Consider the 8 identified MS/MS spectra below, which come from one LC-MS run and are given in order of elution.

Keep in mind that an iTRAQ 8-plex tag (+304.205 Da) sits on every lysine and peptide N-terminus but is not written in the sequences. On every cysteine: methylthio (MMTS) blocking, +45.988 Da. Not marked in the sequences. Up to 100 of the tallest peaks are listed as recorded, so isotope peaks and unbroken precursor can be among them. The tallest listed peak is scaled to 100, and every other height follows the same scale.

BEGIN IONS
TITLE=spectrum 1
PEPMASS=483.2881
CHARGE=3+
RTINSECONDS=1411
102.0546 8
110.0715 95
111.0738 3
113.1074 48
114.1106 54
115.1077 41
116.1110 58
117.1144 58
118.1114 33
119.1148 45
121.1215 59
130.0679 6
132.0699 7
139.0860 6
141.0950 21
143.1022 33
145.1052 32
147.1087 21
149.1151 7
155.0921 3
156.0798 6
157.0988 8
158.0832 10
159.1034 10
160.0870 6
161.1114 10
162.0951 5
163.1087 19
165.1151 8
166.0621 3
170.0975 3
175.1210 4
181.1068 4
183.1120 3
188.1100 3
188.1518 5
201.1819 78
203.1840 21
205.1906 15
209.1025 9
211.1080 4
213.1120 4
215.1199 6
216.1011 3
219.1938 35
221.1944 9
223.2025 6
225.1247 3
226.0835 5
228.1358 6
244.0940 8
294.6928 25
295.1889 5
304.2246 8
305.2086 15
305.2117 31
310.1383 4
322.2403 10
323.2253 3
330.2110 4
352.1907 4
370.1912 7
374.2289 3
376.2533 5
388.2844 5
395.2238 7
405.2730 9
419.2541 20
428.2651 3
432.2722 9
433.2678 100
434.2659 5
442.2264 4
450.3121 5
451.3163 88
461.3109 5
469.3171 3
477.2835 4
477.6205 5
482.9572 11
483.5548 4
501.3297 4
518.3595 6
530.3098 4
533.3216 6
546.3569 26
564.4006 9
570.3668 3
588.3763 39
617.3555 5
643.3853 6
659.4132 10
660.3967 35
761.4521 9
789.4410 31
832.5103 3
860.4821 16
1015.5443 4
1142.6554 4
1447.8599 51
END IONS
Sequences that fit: {"QLNEAHK": "near certain"}
Monoisotopic mass: 1446.8404 Da
Mass error: +1.4 ppm
Bonds covered: 6 of 6
Measured neutral mass: 1446.842 Da
Fragment assignments: b1 at 433.2678, immonium H at 110.0715, y1 at 451.3163, tag reporter at 121.1215, tag reporter at 116.1110, tag reporter at 117.1144, tag reporter at 114.1106, tag reporter at 113.1074, tag reporter at 119.1148, tag reporter at 115.1077, y2 at 588.3763, b3 at 660.3967, tag reporter at 118.1114, cleaved tag at 305.2117, b4 at 789.4410, b2 at 546.3569, y2^2 at 294.6928, b5 at 860.4821, y3 at 659.4132, a1 at 405.2730, immonium E at 102.0546, a2 at 518.3595, precursor-H2O^3 isotope at 477.6205, y3^2 at 330.2110, precursor-H2O^3 at 477.2835, y2-H2O at 570.3668, immonium H isotope at 111.0738

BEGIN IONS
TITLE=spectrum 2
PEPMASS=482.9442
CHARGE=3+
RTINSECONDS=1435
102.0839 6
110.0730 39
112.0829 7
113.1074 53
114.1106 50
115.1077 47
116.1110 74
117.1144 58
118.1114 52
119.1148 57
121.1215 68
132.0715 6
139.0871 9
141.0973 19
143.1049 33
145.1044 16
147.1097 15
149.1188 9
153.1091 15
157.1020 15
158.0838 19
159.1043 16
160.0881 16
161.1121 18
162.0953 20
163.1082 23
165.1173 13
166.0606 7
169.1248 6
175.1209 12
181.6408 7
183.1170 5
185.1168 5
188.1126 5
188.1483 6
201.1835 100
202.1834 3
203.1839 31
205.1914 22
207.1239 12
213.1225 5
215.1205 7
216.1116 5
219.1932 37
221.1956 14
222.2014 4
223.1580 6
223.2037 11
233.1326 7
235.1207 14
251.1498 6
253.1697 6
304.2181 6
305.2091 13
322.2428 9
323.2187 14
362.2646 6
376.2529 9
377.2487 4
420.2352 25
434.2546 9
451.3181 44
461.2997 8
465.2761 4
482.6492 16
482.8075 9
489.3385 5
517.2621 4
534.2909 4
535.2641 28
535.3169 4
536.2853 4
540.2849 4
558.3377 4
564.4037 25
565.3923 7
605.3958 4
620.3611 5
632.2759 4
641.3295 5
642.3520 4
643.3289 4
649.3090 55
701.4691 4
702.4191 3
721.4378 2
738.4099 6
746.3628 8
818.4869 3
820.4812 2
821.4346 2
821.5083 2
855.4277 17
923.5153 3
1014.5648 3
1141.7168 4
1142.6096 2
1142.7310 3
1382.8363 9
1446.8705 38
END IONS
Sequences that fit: {"DDNPHLK": "near certain"}
Monoisotopic mass: 1445.8088 Da
Mass error: +1.4 ppm
Bonds covered: 6 of 6
Measured neutral mass: 1445.811 Da
Fragment assignments: tag reporter at 116.1110, tag reporter at 121.1215, tag reporter at 117.1144, tag reporter at 119.1148, b3 at 649.3090, tag reporter at 113.1074, tag reporter at 118.1114, tag reporter at 114.1106, tag reporter at 115.1077, y1 at 451.3181, immonium H at 110.0730, b2 at 535.2641, y2 at 564.4037, b1 at 420.2352, b4 at 746.3628, b2-H2O at 517.2621, b3-NH3 at 632.2759, y3 at 701.4691

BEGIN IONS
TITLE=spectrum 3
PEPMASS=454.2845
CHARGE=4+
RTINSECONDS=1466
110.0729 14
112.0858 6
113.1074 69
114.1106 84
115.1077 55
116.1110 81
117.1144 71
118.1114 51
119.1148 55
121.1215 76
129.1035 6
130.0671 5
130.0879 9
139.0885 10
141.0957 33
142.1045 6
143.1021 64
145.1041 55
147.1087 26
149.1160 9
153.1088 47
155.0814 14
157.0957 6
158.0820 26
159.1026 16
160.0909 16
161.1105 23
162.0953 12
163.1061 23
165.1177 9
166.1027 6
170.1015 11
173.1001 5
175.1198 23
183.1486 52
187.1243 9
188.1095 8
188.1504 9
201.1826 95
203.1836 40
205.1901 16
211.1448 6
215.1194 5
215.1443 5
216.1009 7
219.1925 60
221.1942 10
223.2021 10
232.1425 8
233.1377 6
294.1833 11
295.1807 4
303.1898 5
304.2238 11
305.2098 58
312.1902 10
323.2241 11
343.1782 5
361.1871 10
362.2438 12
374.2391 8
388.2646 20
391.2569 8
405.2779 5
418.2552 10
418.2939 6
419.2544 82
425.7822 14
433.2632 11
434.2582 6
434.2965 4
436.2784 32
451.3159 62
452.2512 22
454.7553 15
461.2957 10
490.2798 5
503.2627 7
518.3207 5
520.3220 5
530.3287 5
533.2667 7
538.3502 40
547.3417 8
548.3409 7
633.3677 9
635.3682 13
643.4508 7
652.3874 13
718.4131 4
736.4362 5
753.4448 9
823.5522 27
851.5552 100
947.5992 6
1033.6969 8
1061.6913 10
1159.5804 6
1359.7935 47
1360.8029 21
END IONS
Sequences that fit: {"NKPITNSK": "near certain"}
Monoisotopic mass: 1813.1190 Da
Mass error: -5.5 ppm
Bonds covered: 6 of 7
Measured neutral mass: 1813.109 Da
Fragment assignments: b2 at 851.5552, tag reporter at 114.1106, b1 at 419.2544, tag reporter at 116.1110, tag reporter at 121.1215, tag reporter at 117.1144, tag reporter at 113.1074, y1 at 451.3159, cleaved tag at 305.2098, tag reporter at 115.1077, tag reporter at 119.1148, tag reporter at 118.1114, y2 at 538.3502, a2 at 823.5522, y3-NH3 at 635.3682, y3 at 652.3874, int PIT-H2O at 294.1833, b4 at 1061.6913, int PIT at 312.1902, y4 at 753.4448, a4 at 1033.6969, a1 at 391.2569

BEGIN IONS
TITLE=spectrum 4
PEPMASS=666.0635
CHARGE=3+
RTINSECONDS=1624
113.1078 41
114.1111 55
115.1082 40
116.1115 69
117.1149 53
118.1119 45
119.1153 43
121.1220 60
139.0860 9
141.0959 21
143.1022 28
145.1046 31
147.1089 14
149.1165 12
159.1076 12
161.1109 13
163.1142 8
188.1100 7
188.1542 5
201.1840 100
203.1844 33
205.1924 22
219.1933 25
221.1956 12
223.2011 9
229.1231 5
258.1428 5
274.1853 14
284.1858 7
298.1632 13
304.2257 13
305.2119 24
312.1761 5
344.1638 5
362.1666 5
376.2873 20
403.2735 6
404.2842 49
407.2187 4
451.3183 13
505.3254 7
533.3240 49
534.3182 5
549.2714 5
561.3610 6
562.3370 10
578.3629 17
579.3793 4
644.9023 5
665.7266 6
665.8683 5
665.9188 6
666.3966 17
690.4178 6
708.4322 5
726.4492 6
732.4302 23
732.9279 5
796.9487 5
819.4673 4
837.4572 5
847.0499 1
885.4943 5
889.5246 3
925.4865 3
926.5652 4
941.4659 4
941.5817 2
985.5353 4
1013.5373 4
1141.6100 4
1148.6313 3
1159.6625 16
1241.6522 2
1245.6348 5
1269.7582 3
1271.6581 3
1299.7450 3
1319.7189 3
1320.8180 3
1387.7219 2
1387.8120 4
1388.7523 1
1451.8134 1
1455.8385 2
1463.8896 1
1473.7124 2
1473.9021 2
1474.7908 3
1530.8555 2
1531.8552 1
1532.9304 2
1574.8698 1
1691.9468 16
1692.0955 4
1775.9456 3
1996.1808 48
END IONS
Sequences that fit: {"VEPPKEEQK": "near certain"}
Monoisotopic mass: 1995.1769 Da
Mass error: -4.1 ppm
Bonds covered: 7 of 8
Measured neutral mass: 1995.169 Da
Fragment assignments: tag reporter at 116.1115, tag reporter at 121.1220, tag reporter at 114.1111, tag reporter at 117.1149, b1 at 404.2842, b2 at 533.3240, precursor at 1996.1808, tag reporter at 118.1119, tag reporter at 119.1153, tag reporter at 113.1078, tag reporter at 115.1082, cleaved tag at 305.2119, y7^2 at 732.4302, a1 at 376.2873, y1 at 451.3183, a2 at 505.3254, y3-H2O at 690.4178, y7^2 isotope at 732.9279, y3 at 708.4322, int PPKEE at 885.4943, b6^2 at 644.9023, y8^2 at 796.9487, y4 at 837.4572, y2 at 579.3793, y4-H2O at 819.4673, y5 at 1269.7582, y7 at 1463.8896, y8-H2O at 1574.8698

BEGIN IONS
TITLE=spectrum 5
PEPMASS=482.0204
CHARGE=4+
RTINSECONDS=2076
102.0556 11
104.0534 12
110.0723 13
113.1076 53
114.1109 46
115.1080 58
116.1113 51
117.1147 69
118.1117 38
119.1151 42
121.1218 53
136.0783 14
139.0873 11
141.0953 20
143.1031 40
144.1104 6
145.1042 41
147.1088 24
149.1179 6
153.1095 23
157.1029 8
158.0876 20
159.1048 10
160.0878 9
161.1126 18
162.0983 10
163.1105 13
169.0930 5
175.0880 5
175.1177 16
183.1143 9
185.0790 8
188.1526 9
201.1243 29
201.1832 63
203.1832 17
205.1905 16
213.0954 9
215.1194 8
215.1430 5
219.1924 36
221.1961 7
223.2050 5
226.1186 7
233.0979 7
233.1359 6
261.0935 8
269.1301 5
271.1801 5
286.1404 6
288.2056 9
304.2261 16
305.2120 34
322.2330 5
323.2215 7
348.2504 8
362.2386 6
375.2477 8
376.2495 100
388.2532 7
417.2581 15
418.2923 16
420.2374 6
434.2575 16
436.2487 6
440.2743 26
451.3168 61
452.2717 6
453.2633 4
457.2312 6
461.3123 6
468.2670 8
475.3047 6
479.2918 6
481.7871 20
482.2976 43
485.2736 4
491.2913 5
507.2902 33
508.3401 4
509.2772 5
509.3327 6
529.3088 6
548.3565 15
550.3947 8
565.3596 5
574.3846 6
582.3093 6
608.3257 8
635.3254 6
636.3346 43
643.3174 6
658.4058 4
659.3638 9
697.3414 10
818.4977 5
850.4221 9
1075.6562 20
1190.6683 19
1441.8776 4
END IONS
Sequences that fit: {"AMEVDIEERPK": "near certain"}
Monoisotopic mass: 1924.0549 Da
Mass error: -1.3 ppm
Bonds covered: 7 of 10
Measured neutral mass: 1924.052 Da
Fragment assignments: b1 at 376.2495, tag reporter at 117.1147, y1 at 451.3168, tag reporter at 115.1080, tag reporter at 121.1218, tag reporter at 113.1076, tag reporter at 116.1113, tag reporter at 114.1109, b3 at 636.3346, tag reporter at 119.1151, tag reporter at 118.1117, cleaved tag at 305.2120, b2 at 507.2902, y6 at 1075.6562, y7 at 1190.6683, y4^2 at 417.2581, immonium M at 104.0534, immonium E at 102.0556, b5 at 850.4221, a1 at 348.2504, a2 at 479.2918, y6-H2O^2 at 529.3088, int EVDI at 457.2312

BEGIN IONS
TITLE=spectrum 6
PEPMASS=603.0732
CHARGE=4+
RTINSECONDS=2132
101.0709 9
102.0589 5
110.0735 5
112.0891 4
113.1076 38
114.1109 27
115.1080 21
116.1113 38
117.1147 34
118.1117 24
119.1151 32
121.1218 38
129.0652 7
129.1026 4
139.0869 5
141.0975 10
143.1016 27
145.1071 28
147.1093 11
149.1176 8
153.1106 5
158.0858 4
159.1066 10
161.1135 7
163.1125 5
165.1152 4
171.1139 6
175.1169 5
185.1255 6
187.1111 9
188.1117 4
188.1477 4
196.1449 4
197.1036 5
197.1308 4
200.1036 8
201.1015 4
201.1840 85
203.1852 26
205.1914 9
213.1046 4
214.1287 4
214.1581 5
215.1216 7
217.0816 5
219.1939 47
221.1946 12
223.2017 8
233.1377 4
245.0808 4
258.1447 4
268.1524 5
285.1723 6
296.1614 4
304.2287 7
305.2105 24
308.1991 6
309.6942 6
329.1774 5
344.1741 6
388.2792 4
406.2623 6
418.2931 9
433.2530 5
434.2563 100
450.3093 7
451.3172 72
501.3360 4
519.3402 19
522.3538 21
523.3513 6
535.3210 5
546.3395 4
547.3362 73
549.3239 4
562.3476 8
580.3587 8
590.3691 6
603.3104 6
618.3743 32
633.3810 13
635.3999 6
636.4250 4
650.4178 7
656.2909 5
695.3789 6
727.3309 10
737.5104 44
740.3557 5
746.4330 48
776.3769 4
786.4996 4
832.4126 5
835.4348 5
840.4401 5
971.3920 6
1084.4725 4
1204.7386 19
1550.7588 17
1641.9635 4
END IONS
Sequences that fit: {"ELAQIAGRPTEDEDEK": "near certain"}
Monoisotopic mass: 2408.2645 Da
Mass error: -0.3 ppm
Bonds covered: 9 of 15
Measured neutral mass: 2408.264 Da
Fragment assignments: b1 at 434.2563, b2 at 547.3362, y1 at 451.3172, b4 at 746.4330, tag reporter at 121.1218, tag reporter at 113.1076, tag reporter at 116.1113, tag reporter at 117.1147, b3 at 618.3743, tag reporter at 119.1151, tag reporter at 114.1109, tag reporter at 118.1117, cleaved tag at 305.2105, tag reporter at 115.1080, a2 at 519.3402, y11 at 1550.7588, immonium Q at 101.0709, y2 at 580.3587, y2-H2O at 562.3476, y3 at 695.3789, a3 at 590.3691, a1 at 406.2623, y12^2 at 832.4126, y10^2 at 740.3557

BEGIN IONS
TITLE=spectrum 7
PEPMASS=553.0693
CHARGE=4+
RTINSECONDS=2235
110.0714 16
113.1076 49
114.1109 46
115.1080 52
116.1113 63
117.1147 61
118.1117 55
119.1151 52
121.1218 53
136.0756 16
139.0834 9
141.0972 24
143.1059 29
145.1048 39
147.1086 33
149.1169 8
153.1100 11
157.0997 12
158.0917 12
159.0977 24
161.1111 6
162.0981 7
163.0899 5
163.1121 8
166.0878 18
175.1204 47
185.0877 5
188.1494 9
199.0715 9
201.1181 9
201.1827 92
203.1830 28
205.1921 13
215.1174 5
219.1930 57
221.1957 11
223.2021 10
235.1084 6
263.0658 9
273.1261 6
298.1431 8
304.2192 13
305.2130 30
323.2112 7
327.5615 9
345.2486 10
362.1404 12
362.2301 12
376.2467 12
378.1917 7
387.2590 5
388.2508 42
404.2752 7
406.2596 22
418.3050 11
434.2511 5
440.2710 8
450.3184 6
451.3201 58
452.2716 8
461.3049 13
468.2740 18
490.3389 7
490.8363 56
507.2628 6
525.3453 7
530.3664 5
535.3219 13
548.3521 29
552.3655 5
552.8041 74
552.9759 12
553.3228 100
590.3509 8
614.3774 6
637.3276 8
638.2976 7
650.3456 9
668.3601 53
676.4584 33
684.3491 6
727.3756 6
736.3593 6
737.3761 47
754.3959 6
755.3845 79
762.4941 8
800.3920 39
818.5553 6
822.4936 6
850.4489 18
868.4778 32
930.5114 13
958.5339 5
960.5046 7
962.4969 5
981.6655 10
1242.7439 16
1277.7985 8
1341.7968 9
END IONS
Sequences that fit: {"TFDSIVM(+15.99)DPKK": "near certain"}
Monoisotopic mass: 2208.2592 Da
Mass error: -5.0 ppm
Bonds covered: 8 of 10
Measured neutral mass: 2208.248 Da
Fragment assignments: b4 at 755.3845, tag reporter at 116.1113, tag reporter at 117.1147, y1 at 451.3201, y3^2 at 490.8363, tag reporter at 118.1117, tag reporter at 121.1218, b3 at 668.3601, tag reporter at 115.1080, tag reporter at 119.1151, tag reporter at 113.1076, b4-H2O at 737.3761, tag reporter at 114.1109, b5 at 868.4778, cleaved tag at 305.2130, y4^2 at 548.3521, b1 at 406.2596, b5-H2O at 850.4489, y5 at 1242.7439, b2-H2O at 535.3219, int VM(+15.99)D at 362.1404, y6 at 1341.7968, y3^3 at 327.5615, b3-H2O at 650.3456, y6-CH4SO at 1277.7985

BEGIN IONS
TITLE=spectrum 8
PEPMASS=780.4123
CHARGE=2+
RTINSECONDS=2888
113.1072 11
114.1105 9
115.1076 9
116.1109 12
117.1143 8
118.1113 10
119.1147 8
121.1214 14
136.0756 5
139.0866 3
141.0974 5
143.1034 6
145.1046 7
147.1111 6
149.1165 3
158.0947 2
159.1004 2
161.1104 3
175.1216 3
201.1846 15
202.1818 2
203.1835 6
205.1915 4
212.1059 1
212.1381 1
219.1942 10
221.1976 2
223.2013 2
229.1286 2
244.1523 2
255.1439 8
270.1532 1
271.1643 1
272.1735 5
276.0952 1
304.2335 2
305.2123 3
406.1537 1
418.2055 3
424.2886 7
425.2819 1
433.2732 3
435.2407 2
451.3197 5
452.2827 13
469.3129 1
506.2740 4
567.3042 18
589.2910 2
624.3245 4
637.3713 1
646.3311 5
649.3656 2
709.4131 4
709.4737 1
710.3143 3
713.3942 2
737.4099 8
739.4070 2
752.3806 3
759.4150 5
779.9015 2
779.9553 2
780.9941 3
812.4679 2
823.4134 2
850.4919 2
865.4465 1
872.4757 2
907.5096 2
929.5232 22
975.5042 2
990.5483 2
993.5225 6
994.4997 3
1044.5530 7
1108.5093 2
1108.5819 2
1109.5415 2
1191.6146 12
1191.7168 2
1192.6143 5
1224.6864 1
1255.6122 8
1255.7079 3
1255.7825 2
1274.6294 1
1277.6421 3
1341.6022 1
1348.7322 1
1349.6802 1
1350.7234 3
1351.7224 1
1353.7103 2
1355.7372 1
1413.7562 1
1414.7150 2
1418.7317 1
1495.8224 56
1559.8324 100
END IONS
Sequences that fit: {"FDGILGM(+15.99)AYPR": "near certain"}
Monoisotopic mass: 1558.8121 Da
Mass error: -1.3 ppm
Bonds covered: 10 of 10
Measured neutral mass: 1558.810 Da
Fragment assignments: precursor at 1559.8324, y9-CH4SO at 929.5232, b2 at 567.3042, tag reporter at 121.1214, b1 at 452.2827, tag reporter at 116.1109, tag reporter at 113.1072, tag reporter at 118.1113, tag reporter at 114.1105, tag reporter at 115.1076, y2-NH3 at 255.1439, tag reporter at 119.1147, tag reporter at 117.1143, b4 at 737.4099, y10-CH4SO at 1044.5530, a1 at 424.2886, y9 at 993.5225, immonium Y at 136.0756, y7-CH4SO at 759.4150, y2 at 272.1735, y6-CH4SO at 646.3311, b3 at 624.3245, y4 at 506.2740, cleaved tag at 305.2123, y1 at 175.1216, y3-NH3 at 418.2055, b5 at 850.4919, y7 at 823.4134, y3 at 435.2407, b6 at 907.5096, y1-NH3 at 158.0947

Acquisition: Organism: Homo sapiens. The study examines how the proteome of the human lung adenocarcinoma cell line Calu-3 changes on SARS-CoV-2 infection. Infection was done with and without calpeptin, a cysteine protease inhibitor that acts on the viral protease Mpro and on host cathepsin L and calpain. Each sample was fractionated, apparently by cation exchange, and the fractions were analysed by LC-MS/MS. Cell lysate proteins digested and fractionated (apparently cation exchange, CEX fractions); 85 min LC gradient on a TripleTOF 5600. Experimental condition: strain: Calu-3; material: cells. Enzymatic digestion was performed using trypsin. Note that the instrument was TripleTOF 5600.